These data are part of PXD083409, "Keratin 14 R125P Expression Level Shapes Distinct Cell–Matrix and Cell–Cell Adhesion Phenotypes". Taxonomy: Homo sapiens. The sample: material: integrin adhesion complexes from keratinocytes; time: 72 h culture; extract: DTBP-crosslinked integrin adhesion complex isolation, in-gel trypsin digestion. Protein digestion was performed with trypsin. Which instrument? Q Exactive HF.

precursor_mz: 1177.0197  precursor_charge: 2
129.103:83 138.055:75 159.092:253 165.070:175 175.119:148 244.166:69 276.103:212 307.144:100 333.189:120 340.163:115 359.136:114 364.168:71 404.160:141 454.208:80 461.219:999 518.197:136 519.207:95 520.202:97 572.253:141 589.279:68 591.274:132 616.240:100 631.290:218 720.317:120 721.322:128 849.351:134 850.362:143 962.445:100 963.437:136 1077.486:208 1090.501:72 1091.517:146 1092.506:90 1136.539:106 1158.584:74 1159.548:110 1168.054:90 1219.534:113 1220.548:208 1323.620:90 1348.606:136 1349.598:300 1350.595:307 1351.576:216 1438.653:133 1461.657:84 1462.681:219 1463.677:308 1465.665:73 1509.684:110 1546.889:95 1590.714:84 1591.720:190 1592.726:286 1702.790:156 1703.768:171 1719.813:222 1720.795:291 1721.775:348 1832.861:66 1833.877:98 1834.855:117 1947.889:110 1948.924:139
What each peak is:
  129.103 y1-H2O
  159.092 immonium W
  307.144 y2
  359.136 internal WGD
  364.168 y3
  454.208 b4-H2O
  461.219 y4
  572.253 y5-NH3
  589.279 y5
  1077.486 y9
  1323.620 y11
  1438.653 y12
  1509.684 y13
Top hit: EVWGDEQADFVC(cam)NTLQPGC(cam)K - 90%
Modified residues: carbamidomethylation on C12 and carbamidomethylation on C19; Monoisotopic mass: 2352.0151 Da; Error: +4.1 ppm; Bond coverage: 8 of 19; Order not shown by the fragments: E1-Q7, F10-V11, C12-L15, C19-K20